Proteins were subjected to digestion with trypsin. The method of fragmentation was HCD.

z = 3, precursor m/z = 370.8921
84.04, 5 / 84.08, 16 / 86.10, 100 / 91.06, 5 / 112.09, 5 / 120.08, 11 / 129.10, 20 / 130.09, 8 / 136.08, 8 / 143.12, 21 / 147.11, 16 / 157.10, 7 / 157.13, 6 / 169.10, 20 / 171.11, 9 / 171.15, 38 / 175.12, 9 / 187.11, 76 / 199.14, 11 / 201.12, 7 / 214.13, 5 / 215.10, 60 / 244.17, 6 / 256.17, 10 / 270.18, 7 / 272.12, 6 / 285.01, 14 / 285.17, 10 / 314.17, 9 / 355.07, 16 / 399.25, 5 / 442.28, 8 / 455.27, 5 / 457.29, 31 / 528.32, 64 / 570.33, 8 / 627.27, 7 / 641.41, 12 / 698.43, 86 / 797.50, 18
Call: VDVVGLAGRPK (confidence 99%)
Elemental formula: C49H87N15O14 | Calculated monoisotopic mass: 1109.6557 Da | Precursor mass error: -1.1 ppm | Intensity explained: 83% | Protein match: 26S proteasome non-ATPase regulatory subunit RPN1 C-terminal domain-containing protein (PANT1444_LOCUS9254, A0A7S0HML4) | Order not shown by the fragments: V1-D2, G8-R9
Fragment annotation:
- 84.08: imm(K-NH3)
- 86.10: imm(L/I)
- 112.09: imm(R-NH3)
- 129.10: y1-H2O
- 130.09: y1-NH3
- 143.12: internal-GL-CO
- 147.11: y1
- 157.10: internal-VG
- 171.11: internal-GL
- 171.15: internal-VV-CO
- 187.11: a2
- 199.14: internal-VV
- 214.13: internal-GR
- 215.10: b2
- 244.17: y2
- 256.17: internal-VVG
- 270.18: internal-VGL
- 285.17: internal-AGR
- 314.17: b3
- 399.25: y8++
- 457.29: y4
- 528.32: y5
- 641.41: y6
- 698.43: y7
- 797.50: y8